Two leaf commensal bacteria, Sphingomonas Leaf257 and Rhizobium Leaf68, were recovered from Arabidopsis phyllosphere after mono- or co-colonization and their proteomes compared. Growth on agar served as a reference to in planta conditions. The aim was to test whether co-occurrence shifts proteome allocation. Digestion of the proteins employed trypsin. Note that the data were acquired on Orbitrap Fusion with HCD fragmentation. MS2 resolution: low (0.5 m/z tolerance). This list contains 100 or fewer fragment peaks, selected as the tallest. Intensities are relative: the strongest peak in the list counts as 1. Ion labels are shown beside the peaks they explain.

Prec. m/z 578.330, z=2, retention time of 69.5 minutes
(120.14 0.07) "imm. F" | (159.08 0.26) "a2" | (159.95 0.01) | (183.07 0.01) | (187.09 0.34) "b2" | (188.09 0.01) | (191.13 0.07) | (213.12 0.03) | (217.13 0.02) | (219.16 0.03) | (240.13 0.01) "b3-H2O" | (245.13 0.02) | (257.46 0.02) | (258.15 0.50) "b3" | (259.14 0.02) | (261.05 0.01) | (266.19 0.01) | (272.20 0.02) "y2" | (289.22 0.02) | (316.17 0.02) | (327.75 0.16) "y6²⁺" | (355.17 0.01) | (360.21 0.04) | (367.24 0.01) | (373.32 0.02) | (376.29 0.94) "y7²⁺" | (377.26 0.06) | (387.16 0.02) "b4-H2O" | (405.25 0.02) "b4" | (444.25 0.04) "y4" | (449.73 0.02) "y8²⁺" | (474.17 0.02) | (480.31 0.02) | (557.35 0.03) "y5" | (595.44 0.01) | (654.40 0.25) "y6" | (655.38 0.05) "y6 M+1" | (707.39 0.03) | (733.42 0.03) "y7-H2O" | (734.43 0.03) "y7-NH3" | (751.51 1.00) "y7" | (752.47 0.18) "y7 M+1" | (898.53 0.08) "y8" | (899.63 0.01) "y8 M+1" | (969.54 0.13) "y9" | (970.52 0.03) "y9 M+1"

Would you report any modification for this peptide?
No, none.

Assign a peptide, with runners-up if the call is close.
SVAFPPLATPR
Probability correct: 0.99